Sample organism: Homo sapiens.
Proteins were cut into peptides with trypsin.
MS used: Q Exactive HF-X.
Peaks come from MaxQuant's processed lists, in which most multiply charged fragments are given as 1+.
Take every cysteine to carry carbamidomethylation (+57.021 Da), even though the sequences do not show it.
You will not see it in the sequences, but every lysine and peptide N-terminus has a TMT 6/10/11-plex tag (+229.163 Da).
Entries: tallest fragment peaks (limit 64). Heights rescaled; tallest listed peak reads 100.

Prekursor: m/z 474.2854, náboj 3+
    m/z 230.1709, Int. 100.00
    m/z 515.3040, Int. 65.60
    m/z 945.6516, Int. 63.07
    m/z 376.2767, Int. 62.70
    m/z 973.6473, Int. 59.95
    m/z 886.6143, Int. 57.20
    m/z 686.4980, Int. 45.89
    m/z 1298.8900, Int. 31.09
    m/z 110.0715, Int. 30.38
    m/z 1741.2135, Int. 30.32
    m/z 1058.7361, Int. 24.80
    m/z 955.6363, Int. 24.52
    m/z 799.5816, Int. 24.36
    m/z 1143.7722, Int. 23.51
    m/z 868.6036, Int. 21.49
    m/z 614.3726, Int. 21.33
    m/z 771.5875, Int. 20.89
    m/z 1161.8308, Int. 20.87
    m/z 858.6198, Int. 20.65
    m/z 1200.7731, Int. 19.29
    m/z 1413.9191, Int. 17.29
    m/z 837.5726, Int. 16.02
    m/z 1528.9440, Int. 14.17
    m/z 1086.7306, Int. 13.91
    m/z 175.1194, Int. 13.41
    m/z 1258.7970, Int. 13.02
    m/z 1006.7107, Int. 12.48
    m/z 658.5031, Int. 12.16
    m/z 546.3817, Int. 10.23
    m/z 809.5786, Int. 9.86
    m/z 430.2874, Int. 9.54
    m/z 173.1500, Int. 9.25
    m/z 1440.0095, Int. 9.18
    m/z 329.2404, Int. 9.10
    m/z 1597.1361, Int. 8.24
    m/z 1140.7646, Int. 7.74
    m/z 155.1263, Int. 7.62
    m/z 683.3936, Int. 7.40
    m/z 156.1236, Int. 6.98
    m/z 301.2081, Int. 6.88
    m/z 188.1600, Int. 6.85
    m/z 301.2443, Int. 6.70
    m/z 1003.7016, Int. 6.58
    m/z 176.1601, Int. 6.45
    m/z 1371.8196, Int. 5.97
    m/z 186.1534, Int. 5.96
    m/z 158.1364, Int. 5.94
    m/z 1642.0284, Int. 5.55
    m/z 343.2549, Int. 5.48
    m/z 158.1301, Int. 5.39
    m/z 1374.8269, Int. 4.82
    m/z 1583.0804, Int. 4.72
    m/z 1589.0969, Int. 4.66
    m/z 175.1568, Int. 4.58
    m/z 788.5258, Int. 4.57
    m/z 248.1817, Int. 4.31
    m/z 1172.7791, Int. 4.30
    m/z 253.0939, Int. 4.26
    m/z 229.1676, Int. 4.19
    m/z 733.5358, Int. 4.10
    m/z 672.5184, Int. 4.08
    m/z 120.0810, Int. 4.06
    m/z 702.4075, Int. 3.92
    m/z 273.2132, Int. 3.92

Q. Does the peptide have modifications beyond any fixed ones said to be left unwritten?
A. Modifications to report: none.

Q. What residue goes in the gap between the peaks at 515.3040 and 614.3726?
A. For a gap of 99.0686, the match is valine (V), with residue mass 99.0684.

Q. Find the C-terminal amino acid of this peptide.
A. Lysine (K).

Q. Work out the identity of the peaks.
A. 230.1709 is intact tag, 515.3040 is b3+, 376.2767 is y1+, 614.3726 is b4+, 546.3817 is y3+, 683.3936 is b5-H2O+, 343.2549 is b1+

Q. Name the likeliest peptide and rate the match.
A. IGDVSSSAVK (near certain)

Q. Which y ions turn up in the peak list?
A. y1 and y3.